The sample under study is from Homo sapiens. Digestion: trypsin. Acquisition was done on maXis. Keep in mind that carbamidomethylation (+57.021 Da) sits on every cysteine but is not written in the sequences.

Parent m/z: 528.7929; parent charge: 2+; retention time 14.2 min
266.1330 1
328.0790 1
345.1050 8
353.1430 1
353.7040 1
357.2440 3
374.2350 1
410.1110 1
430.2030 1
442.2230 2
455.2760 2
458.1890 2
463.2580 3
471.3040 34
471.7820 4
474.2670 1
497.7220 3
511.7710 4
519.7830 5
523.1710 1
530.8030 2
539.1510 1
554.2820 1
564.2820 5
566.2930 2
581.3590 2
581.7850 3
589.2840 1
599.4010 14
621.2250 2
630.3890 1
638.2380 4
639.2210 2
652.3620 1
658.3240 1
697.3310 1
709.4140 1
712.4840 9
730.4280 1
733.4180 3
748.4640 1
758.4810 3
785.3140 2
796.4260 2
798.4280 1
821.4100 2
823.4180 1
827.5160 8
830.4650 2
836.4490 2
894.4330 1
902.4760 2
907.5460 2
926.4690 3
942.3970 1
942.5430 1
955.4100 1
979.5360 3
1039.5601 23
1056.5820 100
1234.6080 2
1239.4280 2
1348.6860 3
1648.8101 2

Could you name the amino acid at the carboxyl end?
R = arginine.

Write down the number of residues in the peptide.
The peptide is 9 residues long.

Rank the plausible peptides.
NDDLKPAKR
Match confidence: firm, 99%
Not ruled out: none

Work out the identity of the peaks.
{"1056.5820": "prec+", "471.3040": "y4+", "599.4010": "y5+", "712.4840": "y6+", "827.5160": "y7+", "345.1050": "b3+", "463.2580": "y8-NH3++", "458.1890": "b4+", "328.0790": "b3-NH3+", "942.5430": "y8+"}